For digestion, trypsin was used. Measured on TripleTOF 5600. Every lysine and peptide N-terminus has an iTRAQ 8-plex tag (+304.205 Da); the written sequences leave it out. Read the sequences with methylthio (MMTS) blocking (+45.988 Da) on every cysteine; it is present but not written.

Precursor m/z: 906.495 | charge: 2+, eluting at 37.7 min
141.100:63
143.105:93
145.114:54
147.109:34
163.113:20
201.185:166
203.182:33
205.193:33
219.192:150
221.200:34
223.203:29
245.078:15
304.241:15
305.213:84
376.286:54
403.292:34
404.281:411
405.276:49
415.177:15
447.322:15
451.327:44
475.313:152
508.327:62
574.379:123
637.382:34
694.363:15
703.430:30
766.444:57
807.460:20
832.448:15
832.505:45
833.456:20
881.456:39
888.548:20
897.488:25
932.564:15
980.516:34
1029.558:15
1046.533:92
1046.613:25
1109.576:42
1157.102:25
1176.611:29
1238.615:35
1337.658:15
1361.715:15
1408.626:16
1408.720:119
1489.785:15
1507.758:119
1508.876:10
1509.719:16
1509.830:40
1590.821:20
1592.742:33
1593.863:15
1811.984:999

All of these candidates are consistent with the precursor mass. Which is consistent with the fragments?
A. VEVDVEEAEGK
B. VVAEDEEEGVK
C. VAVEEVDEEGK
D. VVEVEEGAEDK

C fits best.

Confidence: firm
Assignments: 305.21: whole tag; 376.29: a1+; 404.28: b1+; 447.32: a2+; 451.33: y1+; 475.31: b2+; 574.38: b3+; 637.38: y3+; 703.43: b4+; 881.46: y5+; 897.49: parent-H2O++; 980.52: y6+; 1109.58: y7+; 1238.62: y8+; 1337.66: y9+; 1408.72: y10+; 1811.98: parent+